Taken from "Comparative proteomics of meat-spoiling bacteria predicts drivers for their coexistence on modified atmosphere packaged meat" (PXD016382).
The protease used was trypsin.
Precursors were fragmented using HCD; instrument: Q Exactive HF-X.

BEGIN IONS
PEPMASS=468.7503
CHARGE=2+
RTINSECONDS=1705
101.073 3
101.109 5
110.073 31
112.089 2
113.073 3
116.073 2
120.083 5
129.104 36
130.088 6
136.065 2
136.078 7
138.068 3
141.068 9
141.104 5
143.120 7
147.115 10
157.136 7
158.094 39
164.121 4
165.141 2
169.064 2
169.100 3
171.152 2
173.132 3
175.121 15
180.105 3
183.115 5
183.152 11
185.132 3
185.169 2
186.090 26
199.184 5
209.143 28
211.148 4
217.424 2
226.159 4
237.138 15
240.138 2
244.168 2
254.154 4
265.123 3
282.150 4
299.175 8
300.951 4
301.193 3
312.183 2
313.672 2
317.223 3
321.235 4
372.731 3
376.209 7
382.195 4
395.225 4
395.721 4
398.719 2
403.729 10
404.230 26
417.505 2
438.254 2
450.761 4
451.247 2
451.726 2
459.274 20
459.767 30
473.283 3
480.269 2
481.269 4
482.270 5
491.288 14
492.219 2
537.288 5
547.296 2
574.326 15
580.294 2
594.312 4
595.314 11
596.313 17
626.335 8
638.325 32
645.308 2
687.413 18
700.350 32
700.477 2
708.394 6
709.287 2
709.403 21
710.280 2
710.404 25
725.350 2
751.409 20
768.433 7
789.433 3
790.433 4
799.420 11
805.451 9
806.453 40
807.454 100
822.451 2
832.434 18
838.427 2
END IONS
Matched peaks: {"147.115": "y1", "317.223": "y3", "491.288": "y5", "638.325": "y6", "751.409": "y7", "376.209": "y7 2+", "822.451": "y8", "186.090": "b2", "299.175": "b3", "129.104": "y1-H2O", "130.088": "y1-NH3", "473.283": "y5-H2O", "574.326": "y6-CH4SO", "687.413": "y7-CH4SO", "169.064": "b2-NH3", "282.150": "b3-NH3", "158.094": "a2", "101.109": "imm. K"}
Match: NAIM(ox)SSGIK
Confidence: 0.99
Alternatives: nothing close
Chemical formula: C38H69N11O14S
Theoretical neutral mass: 935.4746 Da
Error: +12.2 ppm
Backbone bonds with an ion: 6 of 8